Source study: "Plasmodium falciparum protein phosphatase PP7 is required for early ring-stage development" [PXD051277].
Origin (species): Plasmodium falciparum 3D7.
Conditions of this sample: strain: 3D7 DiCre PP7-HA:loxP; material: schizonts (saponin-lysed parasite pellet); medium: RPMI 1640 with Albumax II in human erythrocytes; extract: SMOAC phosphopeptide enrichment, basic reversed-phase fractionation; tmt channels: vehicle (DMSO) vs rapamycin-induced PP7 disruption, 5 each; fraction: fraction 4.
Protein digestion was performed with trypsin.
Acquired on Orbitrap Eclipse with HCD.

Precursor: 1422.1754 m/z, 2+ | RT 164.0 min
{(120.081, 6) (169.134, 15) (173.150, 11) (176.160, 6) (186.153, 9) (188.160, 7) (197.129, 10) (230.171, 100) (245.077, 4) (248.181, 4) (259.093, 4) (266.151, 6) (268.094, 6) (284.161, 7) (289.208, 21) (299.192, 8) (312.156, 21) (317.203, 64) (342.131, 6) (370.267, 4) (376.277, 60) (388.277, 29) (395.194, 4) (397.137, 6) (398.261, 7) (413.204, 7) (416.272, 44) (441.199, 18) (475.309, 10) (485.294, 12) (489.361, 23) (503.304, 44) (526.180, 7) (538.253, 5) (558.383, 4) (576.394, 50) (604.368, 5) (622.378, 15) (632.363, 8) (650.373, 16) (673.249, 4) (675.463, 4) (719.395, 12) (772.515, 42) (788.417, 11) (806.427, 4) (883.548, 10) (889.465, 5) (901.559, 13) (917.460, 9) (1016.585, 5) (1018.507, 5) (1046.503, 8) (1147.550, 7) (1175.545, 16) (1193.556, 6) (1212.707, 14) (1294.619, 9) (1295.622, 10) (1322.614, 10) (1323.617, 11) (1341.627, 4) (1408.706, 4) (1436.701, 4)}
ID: [+229.1629]-SVSFS[+79.9663]S[+79.9663]EEEFIPVDEPVSLK[+229.1629], probability 0.98
Modified residues: a TMT 6/10/11-plex tag on the N-terminus, phosphorylation on S5, phosphorylation on S6 and a TMT 6/10/11-plex tag on K20
Share of listed intensity explained: 78%
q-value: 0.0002
Protein: Ribosome quality control complex subunit 2 (PF3D7_1202600, A0A144A0J9)
Residues: 1508-1527
Organism: Plasmodium falciparum
Measured neutral mass: 2842.336 Da
Peak identities:
{(120.081, 6) [Imm-F] (169.134, 15) [internal PV-CO] (173.150, 11) [?] (176.160, 6) [?] (186.153, 9) [?] (188.160, 7) [?] (197.129, 10) [internal PV] (230.171, 100) [intact tag] (245.077, 4) [internal DE] (248.181, 4) [?] (259.093, 4) [internal EE] (266.151, 6) [internal PVS-H2O] (268.094, 6) [?] (284.161, 7) [internal PVS] (289.208, 21) [a1] (299.192, 8) [?] (312.156, 21) [internal PVD] (317.203, 64) [b1] (342.131, 6) [internal DEP] (370.267, 4) [?] (376.277, 60) [y1] (388.277, 29) [a2] (395.194, 4) [?] (397.137, 6) [?] (398.261, 7) [b2-H2O] (413.204, 7) [internal EPVS] (416.272, 44) [b2] (441.199, 18) [internal PVDE] (475.309, 10) [a3] (485.294, 12) [b3-H2O] (489.361, 23) [y2] (503.304, 44) [b3] (526.180, 7) [?] (538.253, 5) [internal PVDEP] (558.383, 4) [y3-H2O] (576.394, 50) [y3] (604.368, 5) [?] (622.378, 15) [a4] (632.363, 8) [b4-H2O] (650.373, 16) [b4] (673.249, 4) [?] (675.463, 4) [y4] (719.395, 12) [b5-H3PO4] (772.515, 42) [y5] (788.417, 11) [?] (806.427, 4) [?] (883.548, 10) [y6-H2O] (889.465, 5) [?] (901.559, 13) [y6] (917.460, 9) [?] (1016.585, 5) [y7] (1018.507, 5) [?] (1046.503, 8) [?] (1147.550, 7) [?] (1175.545, 16) [?] (1193.556, 6) [?] (1212.707, 14) [y9] (1294.619, 9) [?] (1295.622, 10) [?] (1322.614, 10) [?] (1323.617, 11) [?] (1341.627, 4) [?] (1408.706, 4) [?] (1436.701, 4) [?]}